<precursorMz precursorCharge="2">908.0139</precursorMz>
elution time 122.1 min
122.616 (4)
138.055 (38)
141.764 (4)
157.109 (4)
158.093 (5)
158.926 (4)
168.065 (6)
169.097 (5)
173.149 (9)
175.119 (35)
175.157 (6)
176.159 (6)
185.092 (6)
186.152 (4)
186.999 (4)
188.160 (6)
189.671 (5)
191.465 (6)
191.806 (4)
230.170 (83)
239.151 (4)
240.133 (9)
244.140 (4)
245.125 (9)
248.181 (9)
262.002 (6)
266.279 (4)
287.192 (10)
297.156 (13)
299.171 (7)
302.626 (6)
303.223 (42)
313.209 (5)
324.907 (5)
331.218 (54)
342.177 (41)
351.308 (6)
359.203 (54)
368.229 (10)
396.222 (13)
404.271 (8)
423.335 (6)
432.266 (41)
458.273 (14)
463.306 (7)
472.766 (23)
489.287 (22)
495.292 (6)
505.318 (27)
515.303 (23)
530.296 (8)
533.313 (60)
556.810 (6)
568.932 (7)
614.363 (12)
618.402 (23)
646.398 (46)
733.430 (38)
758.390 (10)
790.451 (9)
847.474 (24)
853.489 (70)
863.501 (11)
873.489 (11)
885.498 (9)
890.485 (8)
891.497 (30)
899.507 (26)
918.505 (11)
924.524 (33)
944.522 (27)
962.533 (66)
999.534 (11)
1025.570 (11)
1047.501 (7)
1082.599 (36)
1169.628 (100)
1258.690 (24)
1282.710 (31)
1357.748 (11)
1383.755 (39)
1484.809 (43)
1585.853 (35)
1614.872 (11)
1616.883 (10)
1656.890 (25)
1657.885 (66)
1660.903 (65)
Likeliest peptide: (+229.16)-TTTLSGTAPAAGVVPSR (very strong, 99%)
PTMs: a TMT 6/10/11-plex tag on the N-terminus
Error: +1.8 ppm
Matched intensity: 70%
Bonds covered: 13 of 16
Protein: Microtubule-associated protein 4 (MAP4, P27816)
Organism: Homo sapiens
Precursor neutral mass: 1814.013 Da
Explained peaks:
mz,ion
157.109,y1-H2O
158.093,y1-NH3
169.097,AP internal
175.119,y1
185.092,PS internal
230.170,cleaved tag
240.133,APA internal
244.140,y2-H2O
245.125,y2-NH3
297.156,PAAG internal
299.171,AAGV internal
303.223,a1
331.218,b1
342.177,y3-NH3
359.203,y3
396.222,PAAGV internal
404.271,a2
432.266,b2
458.273,y4
495.292,PAAGVV internal
505.318,a3
515.303,b3-H2O
533.313,b3
614.363,y6
618.402,a4
646.398,b4
733.430,b5
790.451,b6
853.489,y9
863.501,a7
873.489,b7-H2O
891.497,b7
899.507,prec-NH3^2
924.524,y10
944.522,b8-H2O
962.533,b8
1025.570,y11
1082.599,y12
1169.628,y13
1258.690,b12
1282.710,y14
1357.748,b13
1383.755,y15
1484.809,y16

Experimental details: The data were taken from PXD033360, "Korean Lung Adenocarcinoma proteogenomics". This one is from Homo sapiens. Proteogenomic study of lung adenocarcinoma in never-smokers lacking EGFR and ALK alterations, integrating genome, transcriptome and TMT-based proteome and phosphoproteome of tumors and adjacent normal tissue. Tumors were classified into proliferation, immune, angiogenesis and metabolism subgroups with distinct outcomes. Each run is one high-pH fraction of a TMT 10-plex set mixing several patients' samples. Experimental condition: material: lung tissue; clinical group: never-smoker lung adenocarcinoma without EGFR or ALK alteration; extract: tryptic peptides, high-pH reversed-phase fraction, global proteome; fraction: 20. Protease used: trypsin. Recorded with HCD fragmentation (instrument: Q Exactive).